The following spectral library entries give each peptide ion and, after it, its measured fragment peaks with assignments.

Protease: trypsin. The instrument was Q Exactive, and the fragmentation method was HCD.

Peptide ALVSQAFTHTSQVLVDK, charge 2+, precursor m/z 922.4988
  1698.87 ... 742
  1697.89 ... 1450 (b16+)
  1582.86 ... 2770 (b15+)
  1560.81 ... 3968 (y14+)
  1484.78 ... 2695
  1483.80 ... 3972 (b14+)
  1473.76 ... 1892 (y13+)
  1370.70 ... 4383 (b13+)
  1345.71 ... 5803 (y12+)
  1327.68 ... 636
  1299.67 ... 1219
  1274.68 ... 6171 (y11+)
  1271.64 ... 3367 (b12+)
  1200.61 ... 1318
  1127.61 ... 5880 (y10+)
  1087.52 ... 1427
  1056.56 ... 1661 (b10+)
  1026.56 ... 5513 (y9+)
  955.51 ... 1608 (b9+)
  914.48 ... 2852
  913.50 ... 3051 (precursor-H2O++)
  889.50 ... 3190 (y8+)
  886.99 ... 652 (y16++)
  880.45 ... 649
  872.43 ... 648
  830.44 ... 4435 (y15++)
  788.46 ... 2330 (y7+)
  780.91 ... 7600 (y14++)
  772.40 ... 1133 (y14-NH3++)
  771.91 ... 767 (y14-H2O++)
  728.88 ... 1233 (y13-NH3++)
  685.86 ... 2804 (b13++)
  673.37 ... 1463 (y12++)
  636.33 ... 1967 (b12++)
  627.32 ... 2641 (b12-H2O++)
  573.36 ... 2161 (y5+)
  570.33 ... 3371 (b6+)
  499.29 ... 698 (b5+)
  474.29 ... 5472 (y4+)
  471.26 ... 1274
  453.25 ... 607
  371.23 ... 1422 (b4+)
  361.21 ... 6338 (y3+)
  353.22 ... 690 (b4-H2O+)
  315.17 ... 636 (int. VSQ)
  301.50 ... 2346
  287.14 ... 1293 (int. SQA)
  284.20 ... 4549 (b3+)
  262.14 ... 9710 (y2+)
  244.13 ... 676 (y2-H2O+)
  216.10 ... 1130 (int. SQ)
  213.16 ... 708 (int. LV)
  187.11 ... 620 (int. VS)
  185.17 ... 1266 (int. LV-CO)
  185.13 ... 10000 (b2+)
  157.13 ... 3469 (a2+)
  147.11 ... 4549 (y1+)
  130.09 ... 1470 (y1-NH3+)
  129.10 ... 2532 (y1-H2O+)
  110.07 ... 1691 (immonium H)
  102.55 ... 927
  102.50 ... 715
  102.50 ... 1581
  101.07 ... 1967 (immonium Q)
Match confidence: 99%

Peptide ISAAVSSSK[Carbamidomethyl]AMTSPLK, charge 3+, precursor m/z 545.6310
  1193.62 ... 8549 (y11+)
  1106.58 ... 3117 (y10+)
  1019.55 ... 1989 (y9+)
  952.51 ... 2602
  932.52 ... 2012 (y8+)
  878.44 ... 7427
  839.42 ... 5328
  838.42 ... 4208
  837.41 ... 1755
  811.44 ... 2711
  809.43 ... 3813
  808.43 ... 1707
  765.35 ... 3525
  761.40 ... 6721 (y15++)
  748.40 ... 1545
  747.41 ... 4454 (y7+)
  717.88 ... 4752 (y14++)
  706.38 ... 1810
  704.35 ... 1650
  682.37 ... 4186 (y13++)
  676.37 ... 2473 (y6+)
  646.85 ... 5927 (y12++)
  636.31 ... 3585
  597.31 ... 7924 (y11++)
  588.31 ... 1536 (y11-H2O++)
  553.80 ... 2460 (y10++)
  536.77 ... 1553
  536.27 ... 2531
  515.33 ... 3931
  444.28 ... 3818 (y4+)
  443.27 ... 4137
  442.27 ... 2873 (b5+)
  357.25 ... 4264 (y3+)
  329.18 ... 1797 (int. SAAV)
  314.18 ... 1527
  283.14 ... 1568
  272.17 ... 3327
  254.15 ... 3578 (b3-H2O+)
  253.12 ... 2660
  251.15 ... 4752
  251.12 ... 2173
  244.13 ... 1788
  230.11 ... 7529 (int. SAA)
  223.16 ... 4383
  213.16 ... 3640
  204.13 ... 1778
  201.12 ... 5634 (b2+)
  185.17 ... 4814
  185.09 ... 1765 (int. SP)
  183.11 ... 3718 (b2-H2O+)
  175.12 ... 3163
  173.13 ... 6894 (a2+)
  159.09 ... 1796
  159.08 ... 3190 (int. SA)
  147.11 ... 7245 (y1+)
  143.12 ... 3165
  143.08 ... 1740 (int. AA)
  136.08 ... 4181
  130.09 ... 3842 (y1-NH3+)
  129.10 ... 6313 (y1-H2O+)
  120.08 ... 6100
  110.07 ... 10000
  106.05 ... 1706
  104.05 ... 2096 (immonium M)
Match confidence: 90%